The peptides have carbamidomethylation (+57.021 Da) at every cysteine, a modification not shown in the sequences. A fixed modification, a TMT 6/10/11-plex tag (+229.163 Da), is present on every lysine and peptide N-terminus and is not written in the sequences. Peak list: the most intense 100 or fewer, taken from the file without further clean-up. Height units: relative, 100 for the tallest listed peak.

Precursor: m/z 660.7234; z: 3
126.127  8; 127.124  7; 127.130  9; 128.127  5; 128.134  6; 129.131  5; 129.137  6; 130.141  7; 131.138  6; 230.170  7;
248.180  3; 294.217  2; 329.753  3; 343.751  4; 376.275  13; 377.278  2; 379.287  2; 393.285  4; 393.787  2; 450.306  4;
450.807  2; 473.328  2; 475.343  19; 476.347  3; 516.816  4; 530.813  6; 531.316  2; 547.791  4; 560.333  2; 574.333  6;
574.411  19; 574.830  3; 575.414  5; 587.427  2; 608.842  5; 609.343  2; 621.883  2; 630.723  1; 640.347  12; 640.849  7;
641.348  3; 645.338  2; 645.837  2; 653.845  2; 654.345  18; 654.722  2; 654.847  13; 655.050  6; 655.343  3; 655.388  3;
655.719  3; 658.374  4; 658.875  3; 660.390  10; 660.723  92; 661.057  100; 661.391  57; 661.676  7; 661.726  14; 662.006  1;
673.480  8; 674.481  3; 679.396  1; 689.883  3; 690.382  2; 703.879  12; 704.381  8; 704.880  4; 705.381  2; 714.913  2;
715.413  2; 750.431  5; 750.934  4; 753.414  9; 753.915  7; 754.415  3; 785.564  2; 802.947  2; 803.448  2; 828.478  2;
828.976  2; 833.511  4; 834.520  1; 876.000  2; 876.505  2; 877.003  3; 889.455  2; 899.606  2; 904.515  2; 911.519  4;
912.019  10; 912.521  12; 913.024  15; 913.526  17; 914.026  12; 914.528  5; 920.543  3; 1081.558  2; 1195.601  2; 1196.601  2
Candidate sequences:
#1 KVVN(+0.98)CSCVVVK - 65%
Peak labels:
661.06,p+++ iso1
660.72,p+++
661.39,p+++ iso2
574.41,y3
475.34,y2
654.35,b7++
661.73,p+++ iso3
654.85,b7++ iso1
376.28,y1
703.88,b8++
753.41,b9++
127.13,reporter ion
126.13,reporter ion
704.38,b8++ iso1
673.48,y4
127.12,reporter ion
230.17,cleaved tag
130.14,reporter ion
753.92,b9++ iso1
131.14,reporter ion
129.14,reporter ion
128.13,reporter ion
530.81,b5++
655.05,p-NH3+++
574.33,b6++
128.13,reporter ion
575.41,y3 iso1
129.13,reporter ion
833.51,y5
393.29,b3++
704.88,b8++ iso2
343.75,b2++
476.35,y2 iso1
574.83,b6++ iso1
754.42,b9++ iso2
920.54,y6
655.39,p-NH3+++ iso1
674.48,y4 iso1
655.72,p-NH3+++ iso2
655.34,b7++ iso2
1195.60,y8
654.72,p-H2O+++
802.95,b10++
294.22,b1++
803.45,b10++ iso1
531.32,b5++ iso1
645.84,b7-NH3++
393.79,b3++ iso1
377.28,y1 iso1
587.43,b1
645.34,b7-H2O++
785.56,b3
1196.60,y8 iso1
705.38,b8++ iso3
834.52,y5 iso1

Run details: Organism(s): Thermochaetoides thermophila. Sample conditions: strain: CGMCC 3.17990; material: mycelium; medium: CCM medium; time: 3 days growth; temperature: 30, 50 and 55 °C mixed in one TMT set; fraction: 16. Enzyme: trypsin. How were the spectra acquired? On Q Exactive Plus, using HCD.